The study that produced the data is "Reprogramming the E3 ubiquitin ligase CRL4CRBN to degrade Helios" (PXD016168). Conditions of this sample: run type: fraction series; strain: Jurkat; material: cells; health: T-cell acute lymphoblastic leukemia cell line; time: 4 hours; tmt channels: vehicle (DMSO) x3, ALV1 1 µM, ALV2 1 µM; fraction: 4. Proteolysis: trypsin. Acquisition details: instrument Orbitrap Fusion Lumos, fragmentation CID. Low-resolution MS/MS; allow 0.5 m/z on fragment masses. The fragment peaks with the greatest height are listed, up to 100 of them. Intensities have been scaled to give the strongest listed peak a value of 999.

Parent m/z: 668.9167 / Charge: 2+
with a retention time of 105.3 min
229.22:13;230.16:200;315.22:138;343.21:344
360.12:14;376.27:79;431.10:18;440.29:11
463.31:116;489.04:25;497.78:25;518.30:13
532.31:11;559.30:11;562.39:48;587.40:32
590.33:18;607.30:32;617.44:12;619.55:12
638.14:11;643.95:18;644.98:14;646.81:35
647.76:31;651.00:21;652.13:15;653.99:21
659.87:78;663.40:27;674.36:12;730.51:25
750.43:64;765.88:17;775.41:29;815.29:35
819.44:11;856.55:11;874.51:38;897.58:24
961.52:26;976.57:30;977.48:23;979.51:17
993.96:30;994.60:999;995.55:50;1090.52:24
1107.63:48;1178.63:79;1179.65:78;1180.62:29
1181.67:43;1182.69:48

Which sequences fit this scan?
(+229.16)-LPFSTVSK(+229.16)
Conf.: secure, 99%

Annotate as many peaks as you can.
{"315.22": "a(1)", "343.21": "b(1)", "376.27": "y(1)", "440.29": "b(2)", "463.31": "y(2)", "497.78": "y(7)²⁺", "562.39": "y(3)", "587.40": "b(3)", "659.87": "parent-H2O²⁺", "663.40": "y(4)", "674.36": "b(4)", "750.43": "y(5)", "775.41": "b(5)", "856.55": "b(6)-H2O", "874.51": "b(6)", "897.58": "y(6)", "961.52": "b(7)", "976.57": "y(7)-H2O", "994.60": "y(7)", "995.55": "y(7) 13C"}